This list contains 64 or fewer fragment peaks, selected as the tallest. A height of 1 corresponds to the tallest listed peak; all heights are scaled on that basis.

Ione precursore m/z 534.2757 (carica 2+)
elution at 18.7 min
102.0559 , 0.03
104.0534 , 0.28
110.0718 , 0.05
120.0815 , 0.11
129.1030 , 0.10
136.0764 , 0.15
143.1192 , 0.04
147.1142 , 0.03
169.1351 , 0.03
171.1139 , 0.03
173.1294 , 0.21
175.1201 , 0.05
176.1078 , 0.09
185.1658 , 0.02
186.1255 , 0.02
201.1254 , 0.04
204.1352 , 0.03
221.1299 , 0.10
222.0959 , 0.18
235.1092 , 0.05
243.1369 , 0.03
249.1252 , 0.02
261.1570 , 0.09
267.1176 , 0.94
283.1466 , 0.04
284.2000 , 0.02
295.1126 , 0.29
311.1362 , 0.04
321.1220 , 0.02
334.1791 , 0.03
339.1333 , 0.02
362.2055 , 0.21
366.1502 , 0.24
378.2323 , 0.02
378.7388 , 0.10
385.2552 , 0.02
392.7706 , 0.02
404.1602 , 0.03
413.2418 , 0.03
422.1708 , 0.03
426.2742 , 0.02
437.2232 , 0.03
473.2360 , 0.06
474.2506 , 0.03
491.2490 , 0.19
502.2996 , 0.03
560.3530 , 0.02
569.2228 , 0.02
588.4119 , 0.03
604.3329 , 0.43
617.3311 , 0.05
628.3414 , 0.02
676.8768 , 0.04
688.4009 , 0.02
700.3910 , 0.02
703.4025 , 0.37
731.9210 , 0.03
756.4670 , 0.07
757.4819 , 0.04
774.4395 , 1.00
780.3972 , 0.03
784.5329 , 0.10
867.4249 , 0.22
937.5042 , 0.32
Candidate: SISYDEVVR
How sure: probable, 90%
Formula: C46H74N12O17
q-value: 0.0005
Protein match: Glycosyl transferase (DEACI_0576, A0A8S0XV17)
Position in protein: 409-417
Stretches of unproven order: S1-I2, E6-V8
Peaks accounted for: 175.12: y1; 502.30: y4; 617.33: y5; 780.40: y6; 867.42: y7; 201.13: b2; 243.14: y4-NH3²⁺; 173.13: a2; 102.06: imm E; 136.08: imm Y
Probably mixed in: MYAVIETGGK (2+, m/z 534.78): 147.11: y1; 204.14: y2; 261.16: y3; 295.11: b2; 362.21: y4; 366.15: b3; 491.25: y5; 604.33: y6; 703.40: y7; 774.44: y8; 937.50: y9

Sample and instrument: Origin (species): Acididesulfobacillus acetoxydans. Proteolysis: trypsin. The mass spectrometer used was Orbitrap Exploris 480, with HCD as the fragmentation method.